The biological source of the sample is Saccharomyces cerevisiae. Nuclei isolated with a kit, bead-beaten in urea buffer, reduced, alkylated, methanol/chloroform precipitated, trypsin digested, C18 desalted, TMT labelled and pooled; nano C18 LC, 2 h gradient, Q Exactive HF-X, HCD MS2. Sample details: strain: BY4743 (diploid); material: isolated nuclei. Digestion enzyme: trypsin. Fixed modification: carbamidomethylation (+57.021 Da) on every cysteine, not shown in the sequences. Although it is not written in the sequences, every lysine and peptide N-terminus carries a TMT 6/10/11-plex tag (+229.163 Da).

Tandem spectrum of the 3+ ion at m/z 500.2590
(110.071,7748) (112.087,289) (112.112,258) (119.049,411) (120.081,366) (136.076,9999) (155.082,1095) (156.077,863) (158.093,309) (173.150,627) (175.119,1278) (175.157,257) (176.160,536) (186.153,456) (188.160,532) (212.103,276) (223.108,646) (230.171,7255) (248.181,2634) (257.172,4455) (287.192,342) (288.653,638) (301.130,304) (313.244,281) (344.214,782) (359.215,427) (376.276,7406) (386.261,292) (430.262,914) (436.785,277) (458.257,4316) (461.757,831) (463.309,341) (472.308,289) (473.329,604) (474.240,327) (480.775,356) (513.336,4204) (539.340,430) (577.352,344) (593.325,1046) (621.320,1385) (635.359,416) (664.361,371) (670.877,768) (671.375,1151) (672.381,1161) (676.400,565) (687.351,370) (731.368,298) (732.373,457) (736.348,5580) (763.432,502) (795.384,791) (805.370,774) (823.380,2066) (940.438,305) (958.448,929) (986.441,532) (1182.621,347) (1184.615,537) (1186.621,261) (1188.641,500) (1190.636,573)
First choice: GGNYDSYHK - 99%
Chemical formula: C61[13C]8H101N15[15N]2O20
Share of listed intensity explained: 72%
Bond coverage: 8 of 8
Protein: ABC transporter ATP-binding protein ARB1 (ARB1, P40024)
Residues: 305-313
Species: Saccharomyces cerevisiae
Measured neutral mass: 1497.755 Da
Peptide ends: one end was not made by the enzyme
Residues the ladder does not order: none
Interpreted peaks:
ion	m/z
imm. Y	136.076
imm. H	110.071
y(1)	376.276
tag ion	230.171
b(5)	736.348
y(2)++	257.172
b(3)	458.257
y(2)	513.336
b(6)	823.380
b(4)	621.320
a(4)	593.325
a(7)	958.448
a(3)	430.262
a(6)	795.384
b(2)	344.214
b(6)-H2O	805.370
y(3)	676.400
b(7)	986.441
y(4)	763.432
b(1)	287.192
internal-YH	301.130